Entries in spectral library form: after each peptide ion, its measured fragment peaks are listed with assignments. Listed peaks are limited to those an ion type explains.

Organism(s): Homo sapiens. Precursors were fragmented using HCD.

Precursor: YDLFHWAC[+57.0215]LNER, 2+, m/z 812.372
120.0810 | 108 (imm F)
136.0757 | 119 (imm Y)
159.0913 | 45 (imm W)
175.1188 | 168 (y1)
244.0919 | 80 (internal-NE)
257.1389 | 44 (internal-FH-CO)
279.0971 | 248 (b2)
285.1346 | 106 (internal-FH)
296.1490 | 47 (internal-HW-CO)
324.1445 | 104 (internal-HW)
392.1809 | 210 (b3)
398.2177 | 72 (internal-LFH)
418.2065 | 62 (y3)
471.2114 | 46 (internal-FHW)
531.2900 | 62 (y4)
543.2507 | 408 (y8²⁺)
616.7831 | 97 (y9²⁺)
648.3140 | 167 (a5)
673.3286 | 117 (y10²⁺)
676.3063 | 178 (b5)
691.3177 | 154 (y5)
762.3548 | 710 (y6)
803.8563 | 77 (parent-NH3²⁺)
834.3924 | 66 (a6)
862.3834 | 85 (b6)
948.4352 | 1000 (y7)
1085.4940 | 482 (y8)
1232.5596 | 115 (y9)
Confidence in the match: 99%

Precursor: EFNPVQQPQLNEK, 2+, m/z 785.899
102.0549 | 65 (a1)
120.0808 | 358 (imm F)
129.1022 | 83 (y1-H2O)
130.0863 | 54 (y1-NH3)
147.1125 | 121 (y1)
169.1332 | 278 (internal-PV-CO)
197.1283 | 128 (internal-PV)
212.1027 | 64 (internal-NP)
226.1184 | 73 (internal-QP)
249.1230 | 355 (a2)
257.1231 | 80 (internal-QQ)
258.1467 | 50 (y2-H2O)
259.1074 | 189 (b2-H2O)
262.1182 | 61 (internal-FN)
276.1579 | 53 (y2)
277.1178 | 248 (b2)
311.1713 | 106 (internal-NPV)
325.1867 | 222 (internal-PVQ)
373.1481 | 266 (b3-H2O)
390.1978 | 195 (y3)
391.1589 | 124 (b3)
439.2278 | 53 (internal-NPVQ)
453.2453 | 170 (internal-PVQQ)
470.2044 | 70 (b4-H2O)
471.1885 | 55 (b4-NH3)
488.2102 | 45 (b4)
503.2819 | 139 (y4)
569.2699 | 78 (b5-H2O)
590.8190 | 379 (y10²⁺)
647.8408 | 77 (y11²⁺)
710.3765 | 51 (y6-H2O)
711.3670 | 81 (y6-NH3)
728.3928 | 1000 (y6)
838.4388 | 107 (y7-H2O)
839.4259 | 338 (y7-NH3)
843.3958 | 47 (b7)
856.4489 | 160 (y7)
966.4919 | 64 (y8-H2O)
967.4869 | 275 (y8-NH3)
984.5095 | 313 (y8)
1083.5790 | 105 (y9)
1163.6090 | 62 (y10-NH3)
1180.6316 | 534 (y10)
1294.6698 | 58 (y11)
Confidence in the match: 99%